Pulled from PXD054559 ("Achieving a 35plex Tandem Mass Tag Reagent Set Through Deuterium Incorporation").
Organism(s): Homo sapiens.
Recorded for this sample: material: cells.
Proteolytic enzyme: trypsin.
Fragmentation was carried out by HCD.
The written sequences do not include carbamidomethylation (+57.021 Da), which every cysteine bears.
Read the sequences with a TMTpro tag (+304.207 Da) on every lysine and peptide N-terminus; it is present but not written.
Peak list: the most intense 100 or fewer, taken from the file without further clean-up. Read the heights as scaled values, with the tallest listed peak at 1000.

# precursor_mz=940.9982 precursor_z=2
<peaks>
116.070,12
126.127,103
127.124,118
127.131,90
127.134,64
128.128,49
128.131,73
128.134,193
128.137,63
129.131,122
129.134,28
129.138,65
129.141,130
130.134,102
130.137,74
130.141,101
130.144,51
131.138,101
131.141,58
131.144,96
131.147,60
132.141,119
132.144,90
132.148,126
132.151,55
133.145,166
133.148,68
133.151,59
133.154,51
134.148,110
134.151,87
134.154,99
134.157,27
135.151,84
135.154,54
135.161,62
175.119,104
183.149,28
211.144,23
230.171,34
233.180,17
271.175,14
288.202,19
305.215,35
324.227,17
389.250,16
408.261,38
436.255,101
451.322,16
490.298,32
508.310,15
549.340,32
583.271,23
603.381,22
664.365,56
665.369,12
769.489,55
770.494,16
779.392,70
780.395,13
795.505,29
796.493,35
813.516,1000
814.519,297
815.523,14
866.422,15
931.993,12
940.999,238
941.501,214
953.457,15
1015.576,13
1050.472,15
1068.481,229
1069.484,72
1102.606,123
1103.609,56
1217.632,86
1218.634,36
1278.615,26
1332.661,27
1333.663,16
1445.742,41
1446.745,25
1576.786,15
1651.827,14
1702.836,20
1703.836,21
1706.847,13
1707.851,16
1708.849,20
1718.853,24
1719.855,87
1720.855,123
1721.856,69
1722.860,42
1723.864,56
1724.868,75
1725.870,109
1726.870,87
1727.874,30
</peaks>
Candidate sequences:
#1 MLDDSSDPILTTIR (99%)
Modifications: only the fixed ones
Chemical formula: C74[13C]7H138N18[15N]2O28S
Calculated mass: 1879.9886 Da
Intensity explained: 86%
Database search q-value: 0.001
Organism: Homo sapiens
Precursor neutral mass: 1879.982 Da
Peptide ends: one end was not made by the enzyme
Order taken from the database: P8-I9
Peak assignments:
m/z 126.13: reporter ion
m/z 127.12: reporter ion
m/z 127.13: reporter ion
m/z 127.13: reporter ion
m/z 128.13: reporter ion
m/z 128.13: reporter ion
m/z 128.13: reporter ion
m/z 128.14: reporter ion
m/z 129.13: reporter ion
m/z 129.13: reporter ion
m/z 129.14: reporter ion
m/z 129.14: reporter ion
m/z 130.13: reporter ion
m/z 130.14: reporter ion
m/z 130.14: reporter ion
m/z 130.14: reporter ion
m/z 131.14: reporter ion
m/z 131.14: reporter ion
m/z 131.14: reporter ion
m/z 131.15: reporter ion
m/z 132.14: reporter ion
m/z 132.14: reporter ion
m/z 132.15: reporter ion
m/z 132.15: reporter ion
m/z 133.15: reporter ion
m/z 133.15: reporter ion
m/z 133.15: reporter ion
m/z 133.15: reporter ion
m/z 134.15: reporter ion
m/z 134.15: reporter ion
m/z 134.15: reporter ion
m/z 134.16: reporter ion
m/z 135.15: reporter ion
m/z 135.15: reporter ion
m/z 135.16: reporter ion
m/z 175.12: y1
m/z 183.15: internal PI-CO
m/z 211.14: internal PI
m/z 271.18: y2-NH3
m/z 288.20: y2
m/z 305.22: tag ion
m/z 324.23: internal PIL
m/z 389.25: y3
m/z 408.26: a1
m/z 436.26: b1
m/z 490.30: y4
m/z 549.34: b2
m/z 603.38: y5
m/z 664.37: b3
m/z 665.37: b3 isotope
m/z 779.39: b4
m/z 780.40: b4 isotope
m/z 795.51: y7-H2O
m/z 796.49: y7-NH3
m/z 813.52: y7
m/z 814.52: y7 isotope
m/z 815.52: y7 2nd isotope
m/z 866.42: b5
m/z 931.99: precursor-H2O^2+
m/z 941.00: precursor^2+
m/z 941.50: precursor^2+ isotope
m/z 953.46: b6
m/z 1015.58: y9
m/z 1050.47: b7-H2O
m/z 1068.48: b7
m/z 1069.48: b7 isotope
m/z 1102.61: y10
m/z 1103.61: y10 isotope
m/z 1217.63: y11
m/z 1218.63: y11 isotope
m/z 1278.62: b9
m/z 1332.66: y12
m/z 1333.66: y12 isotope
m/z 1445.74: y13
m/z 1446.75: y13 isotope